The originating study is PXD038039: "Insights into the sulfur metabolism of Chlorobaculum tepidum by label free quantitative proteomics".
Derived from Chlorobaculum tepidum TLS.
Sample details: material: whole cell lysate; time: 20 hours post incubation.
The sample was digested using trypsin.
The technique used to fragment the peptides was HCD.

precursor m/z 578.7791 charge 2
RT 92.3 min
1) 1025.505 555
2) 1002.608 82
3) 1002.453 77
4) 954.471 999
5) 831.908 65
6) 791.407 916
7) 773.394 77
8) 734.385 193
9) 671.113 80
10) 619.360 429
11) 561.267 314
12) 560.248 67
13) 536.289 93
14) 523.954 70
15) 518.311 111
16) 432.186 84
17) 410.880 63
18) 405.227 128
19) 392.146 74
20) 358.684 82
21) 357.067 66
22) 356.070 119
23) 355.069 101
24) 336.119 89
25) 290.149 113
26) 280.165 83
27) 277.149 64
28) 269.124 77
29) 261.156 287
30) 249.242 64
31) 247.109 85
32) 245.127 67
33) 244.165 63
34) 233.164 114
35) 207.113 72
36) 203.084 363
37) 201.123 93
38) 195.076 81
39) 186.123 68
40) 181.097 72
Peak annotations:
954.47	y8
791.41	y7
1025.51	y9
619.36	y5
203.08	b2
734.39	y6
405.23	y3
518.31	y4
336.12	int. YGD
773.39	y7-H2O
What it could be:
* MAYGDTIMVR: 0.99
Modified residues: none; Chemical formula: C49H81N13O15S2; Calculated monoisotopic mass: 1155.5417 Da; Protein match: DUF4438 domain-containing protein (CT1979, Q8KB19); Protein's organism: Chlorobaculum tepidum; Neutral mass: 1155.544 Da; Order taken from the database: M8-R10